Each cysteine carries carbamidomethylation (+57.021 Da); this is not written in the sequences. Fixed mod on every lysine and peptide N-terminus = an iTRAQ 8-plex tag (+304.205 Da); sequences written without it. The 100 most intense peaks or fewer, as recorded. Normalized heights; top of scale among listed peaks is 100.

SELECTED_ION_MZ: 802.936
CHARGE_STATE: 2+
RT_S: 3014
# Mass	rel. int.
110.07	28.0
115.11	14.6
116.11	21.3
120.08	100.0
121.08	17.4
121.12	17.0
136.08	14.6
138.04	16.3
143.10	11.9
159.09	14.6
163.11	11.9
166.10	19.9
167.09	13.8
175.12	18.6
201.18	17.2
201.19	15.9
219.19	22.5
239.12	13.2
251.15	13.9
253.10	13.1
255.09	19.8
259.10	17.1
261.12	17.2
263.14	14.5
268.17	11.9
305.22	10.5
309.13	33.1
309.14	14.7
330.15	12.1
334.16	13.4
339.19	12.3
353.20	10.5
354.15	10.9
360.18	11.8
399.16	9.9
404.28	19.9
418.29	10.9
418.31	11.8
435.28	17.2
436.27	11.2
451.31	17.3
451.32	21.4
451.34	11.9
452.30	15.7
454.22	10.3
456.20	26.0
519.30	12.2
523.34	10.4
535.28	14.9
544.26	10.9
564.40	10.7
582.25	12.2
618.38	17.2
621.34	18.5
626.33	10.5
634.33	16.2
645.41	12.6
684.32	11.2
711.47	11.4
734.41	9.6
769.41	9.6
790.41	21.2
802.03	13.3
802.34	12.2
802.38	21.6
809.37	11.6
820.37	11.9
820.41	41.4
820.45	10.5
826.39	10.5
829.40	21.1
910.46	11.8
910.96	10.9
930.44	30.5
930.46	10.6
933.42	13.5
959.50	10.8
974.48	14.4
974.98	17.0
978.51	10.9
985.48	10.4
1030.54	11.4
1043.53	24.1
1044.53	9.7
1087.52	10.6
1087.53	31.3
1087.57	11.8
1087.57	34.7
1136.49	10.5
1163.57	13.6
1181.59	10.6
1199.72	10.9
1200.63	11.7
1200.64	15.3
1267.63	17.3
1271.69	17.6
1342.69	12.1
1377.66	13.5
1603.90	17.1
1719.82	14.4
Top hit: VDDGEPLGLAAIM (0.90)
Modified residues: only the fixed ones
Calculated monoisotopic mass: 1603.8434 Da
Intensity explained: 14%
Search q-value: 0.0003
Neutral mass: 1603.857 Da
Peak labels: reporter = 115.11 | reporter = 116.11 | reporter = 121.12 | y2 = 263.14 | b1 = 404.28 | b2 = 519.30 | b3 = 634.33 | b5 = 820.41 | b7 = 1030.54 | b8 = 1087.57 | b9 = 1200.64 | b10 = 1271.69 | b11 = 1342.69

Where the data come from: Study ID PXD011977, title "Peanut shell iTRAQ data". The specimen is from Arachis hypogaea. Conditions of this sample: run type: fraction series; material: shell; extract: high-pH reversed-phase peptide fraction; itraq channels: mixed treatment conditions. Proteins were proteolysed with trypsin. MS used: TripleTOF 5600.